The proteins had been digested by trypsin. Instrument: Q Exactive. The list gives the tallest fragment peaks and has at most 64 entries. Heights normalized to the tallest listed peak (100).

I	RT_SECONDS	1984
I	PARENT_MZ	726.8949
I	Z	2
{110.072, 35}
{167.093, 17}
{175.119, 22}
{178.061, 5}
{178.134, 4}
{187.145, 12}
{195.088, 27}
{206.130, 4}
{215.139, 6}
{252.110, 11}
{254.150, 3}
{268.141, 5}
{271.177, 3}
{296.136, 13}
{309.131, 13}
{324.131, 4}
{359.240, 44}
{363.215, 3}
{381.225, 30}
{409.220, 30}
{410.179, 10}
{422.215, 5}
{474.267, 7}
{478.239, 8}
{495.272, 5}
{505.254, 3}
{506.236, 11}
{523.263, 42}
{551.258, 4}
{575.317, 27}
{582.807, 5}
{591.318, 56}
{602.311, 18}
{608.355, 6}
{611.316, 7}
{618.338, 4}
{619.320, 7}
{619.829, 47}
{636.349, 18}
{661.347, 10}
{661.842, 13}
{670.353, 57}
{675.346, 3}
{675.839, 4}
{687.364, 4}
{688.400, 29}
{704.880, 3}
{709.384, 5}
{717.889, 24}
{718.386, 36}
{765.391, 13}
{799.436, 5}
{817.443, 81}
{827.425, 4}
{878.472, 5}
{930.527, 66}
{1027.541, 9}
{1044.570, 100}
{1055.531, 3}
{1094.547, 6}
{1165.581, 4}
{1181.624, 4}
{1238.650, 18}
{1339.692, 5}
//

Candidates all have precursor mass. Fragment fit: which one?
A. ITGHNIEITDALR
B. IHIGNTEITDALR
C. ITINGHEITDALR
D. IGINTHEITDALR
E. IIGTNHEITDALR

ITGHNIEITDALR, option A. Totals of matched b and y ions: 22 for A, 14 for B, 17 for C, 15 for D and 14 for E.

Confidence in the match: near certain, 99%
Annotation: 1044.570 y9, 817.443 y7, 930.527 y8, 670.353 y12^2, 591.318 y10^2, 619.829 y11^2, 359.240 y3, 523.263 b5, 718.386 p-NH3^2, 110.072 imm H, 381.225 a4, 409.220 b4, 688.400 y6, 575.317 y5, 195.088 internal GH, 717.889 p-H2O^2, 175.119 y1, 636.349 b6, 1238.650 y11, 167.093 internal GH-CO, 309.131 internal GHN, 765.391 b7, 661.842 y12-NH3^2, 296.136 internal TGH, 187.145 a2, 506.236 b5-NH3, 252.110 internal HN, 410.179 internal TGHN, 661.347 y12-H2O^2, 1027.541 y9-NH3, 619.320 b6-NH3, 611.316 y11-NH3^2, 474.267 y4, 1094.547 b10, 608.355 a6, 215.139 b2, 422.215 internal GHNI, 878.472 b8, 495.272 a5, 799.436 y7-H2O, 582.807 y10-NH3^2, 1339.692 y12, 1165.581 b11, 1181.624 y10, 618.338 b6-H2O, 254.150 b3-H2O, 505.254 b5-H2O, 271.177 y2-NH3